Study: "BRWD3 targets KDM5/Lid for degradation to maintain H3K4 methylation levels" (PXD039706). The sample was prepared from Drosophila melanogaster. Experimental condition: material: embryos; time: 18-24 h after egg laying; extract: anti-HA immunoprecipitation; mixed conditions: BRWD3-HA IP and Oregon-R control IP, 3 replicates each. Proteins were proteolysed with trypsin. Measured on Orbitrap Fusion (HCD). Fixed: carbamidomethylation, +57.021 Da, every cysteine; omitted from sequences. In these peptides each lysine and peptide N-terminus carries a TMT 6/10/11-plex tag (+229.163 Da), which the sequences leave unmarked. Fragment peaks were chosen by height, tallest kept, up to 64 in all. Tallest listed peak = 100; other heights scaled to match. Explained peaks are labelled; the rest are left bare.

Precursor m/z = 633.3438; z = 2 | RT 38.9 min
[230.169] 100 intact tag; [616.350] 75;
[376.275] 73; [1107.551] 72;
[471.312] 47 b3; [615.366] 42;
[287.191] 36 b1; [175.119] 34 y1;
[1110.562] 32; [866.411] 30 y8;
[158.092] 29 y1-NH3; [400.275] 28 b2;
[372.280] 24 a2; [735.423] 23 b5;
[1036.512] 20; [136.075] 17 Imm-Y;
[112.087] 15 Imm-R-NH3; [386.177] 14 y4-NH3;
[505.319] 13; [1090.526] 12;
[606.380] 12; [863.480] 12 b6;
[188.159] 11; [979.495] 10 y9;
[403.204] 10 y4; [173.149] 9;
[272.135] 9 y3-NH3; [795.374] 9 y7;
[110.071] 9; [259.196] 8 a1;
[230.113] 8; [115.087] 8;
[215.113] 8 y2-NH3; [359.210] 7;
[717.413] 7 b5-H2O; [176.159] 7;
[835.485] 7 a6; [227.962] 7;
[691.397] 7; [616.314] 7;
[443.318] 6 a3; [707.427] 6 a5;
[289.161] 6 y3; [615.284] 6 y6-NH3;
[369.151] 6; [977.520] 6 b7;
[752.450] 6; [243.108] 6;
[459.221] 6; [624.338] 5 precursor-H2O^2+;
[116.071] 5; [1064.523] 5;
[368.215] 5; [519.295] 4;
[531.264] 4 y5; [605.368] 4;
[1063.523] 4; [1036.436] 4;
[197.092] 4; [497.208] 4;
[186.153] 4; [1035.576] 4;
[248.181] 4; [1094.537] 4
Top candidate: GIAYTQNGGR
Certainty: 99%
Modifications: only the fixed ones
Monoisotopic mass: 1264.6727 Da
Mass error: +0.3 ppm
Explained intensity: 50%
Cleavages seen: 7 of 9
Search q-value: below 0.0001